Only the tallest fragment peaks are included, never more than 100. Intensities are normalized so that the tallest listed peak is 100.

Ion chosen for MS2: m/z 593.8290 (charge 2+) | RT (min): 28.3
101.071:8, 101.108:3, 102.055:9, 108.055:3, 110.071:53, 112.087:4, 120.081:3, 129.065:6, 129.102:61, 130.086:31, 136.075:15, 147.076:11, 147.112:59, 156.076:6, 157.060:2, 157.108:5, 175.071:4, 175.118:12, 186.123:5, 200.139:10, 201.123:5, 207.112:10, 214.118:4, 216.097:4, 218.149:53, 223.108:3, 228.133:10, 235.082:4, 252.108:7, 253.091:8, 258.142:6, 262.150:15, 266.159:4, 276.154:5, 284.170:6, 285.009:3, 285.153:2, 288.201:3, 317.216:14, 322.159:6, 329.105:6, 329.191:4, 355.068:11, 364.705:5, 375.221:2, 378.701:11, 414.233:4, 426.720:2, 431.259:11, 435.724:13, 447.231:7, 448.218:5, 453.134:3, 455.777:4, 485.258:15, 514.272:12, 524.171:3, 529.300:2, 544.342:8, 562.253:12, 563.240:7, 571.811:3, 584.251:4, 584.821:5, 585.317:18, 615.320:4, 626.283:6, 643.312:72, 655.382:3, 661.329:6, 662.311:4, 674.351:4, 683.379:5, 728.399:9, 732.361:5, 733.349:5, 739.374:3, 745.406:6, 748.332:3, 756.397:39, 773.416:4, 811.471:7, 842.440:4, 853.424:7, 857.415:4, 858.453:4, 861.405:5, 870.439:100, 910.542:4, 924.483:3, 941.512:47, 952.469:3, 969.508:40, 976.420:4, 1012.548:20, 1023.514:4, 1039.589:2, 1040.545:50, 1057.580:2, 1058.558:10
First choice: RTAGQEINVAK [0.99]
Mods: none
Elemental formula: C49H87N17O17
Explained intensity: 69%
Backbone bonds with an ion: 7 of 10
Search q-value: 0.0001
Measured neutral mass: 1185.643 Da
Order not shown by the fragments: R1-A3, G4-Q5
Labelled peaks:
immonium Q	101.07
immonium K	101.11
immonium E	102.06
immonium R-NH3	112.09
int(AG)	129.07
y1-H2O	129.10
y1-NH3	130.09
y1	147.11
int(NV-CO)	186.12
y2-H2O	200.14
y2-NH3	201.12
int(NV)	214.12
y2	218.15
int(IN)	228.13
int(NVA)	285.15
y3	317.22
b6^2+	322.16
b3	329.19
b7^2+	378.70
y4-NH3	414.23
b8-H2O^2+	426.72
y4	431.26
b8^2+	435.72
b9^2+	485.26
b5	514.27
y5	544.34
precursor-H2O^2+	584.82
precursor-NH3^2+	585.32
a6	615.32
b6-NH3	626.28
b6	643.31
y6-H2O	655.38
a7	728.40
b7-NH3	739.37
b7	756.40
a8	842.44
b8	870.44
a9	941.51
b9-NH3	952.47
b9	969.51
y10-H2O	1012.55
b10-NH3	1023.51
b10	1040.55

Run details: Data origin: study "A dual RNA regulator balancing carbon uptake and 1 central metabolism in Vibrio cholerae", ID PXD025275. organism=Vibrio cholerae O1 biovar El Tor str. N16961. Co-immunoprecipitation proteomics to identify proteins binding the small protein VcdP in Vibrio cholerae. Wild-type cells carrying an empty vector control or a SPA-tagged VcdP over-expression plasmid were pulled down with anti-FLAG antibody, in three replicates each. Sample details: material: cell lysate immunoprecipitate; genotype: wild type with SPA-tagged vcdP over-expression plasmid; treatment: anti-FLAG pull-down; medium: LB; time: mid-log phase. Proteins were digested with trypsin. Instrument: Q Exactive Plus (fragmentation by HCD).